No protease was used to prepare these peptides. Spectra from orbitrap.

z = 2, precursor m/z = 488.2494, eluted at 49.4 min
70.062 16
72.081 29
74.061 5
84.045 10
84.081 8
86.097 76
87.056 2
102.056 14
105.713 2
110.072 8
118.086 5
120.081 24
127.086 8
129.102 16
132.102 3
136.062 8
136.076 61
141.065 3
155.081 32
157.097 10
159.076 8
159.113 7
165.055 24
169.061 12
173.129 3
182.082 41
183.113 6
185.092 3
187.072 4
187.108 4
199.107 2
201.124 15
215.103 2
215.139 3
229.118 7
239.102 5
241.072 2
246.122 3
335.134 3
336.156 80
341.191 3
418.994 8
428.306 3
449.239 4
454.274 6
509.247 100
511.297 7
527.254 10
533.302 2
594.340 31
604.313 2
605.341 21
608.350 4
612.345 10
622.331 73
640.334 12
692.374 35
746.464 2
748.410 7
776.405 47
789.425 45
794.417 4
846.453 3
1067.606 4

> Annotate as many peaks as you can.
84.05 = immonium E-H2O, 86.10 = immonium L/I, 102.06 = a1, 127.09 = internal GP-CO, 136.08 = immonium Y, 155.08 = internal GP, 157.10 = internal PS-CO, 159.08 = a2, 169.06 = b2-H2O, 182.08 = y1, 185.09 = internal PS, 187.07 = b2, 239.10 = y2, 336.16 = y3, 341.19 = internal PSR, 449.24 = y4, 509.25 = b5-H2O, 527.25 = b5, 605.34 = y5, 608.35 = internal PSRLPG, 612.35 = a6, 622.33 = b6-H2O, 640.33 = b6, 692.37 = y6, 776.41 = b8-H2O, 789.43 = y7, 794.42 = b8, 846.45 = y8

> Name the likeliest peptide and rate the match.
EGPSRLPGY
Confidence: near certain, 99%

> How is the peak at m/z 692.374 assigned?
At m/z 692.374 the ion is y6, which denotes the last 6 residues (SRLPGY), charge 1+.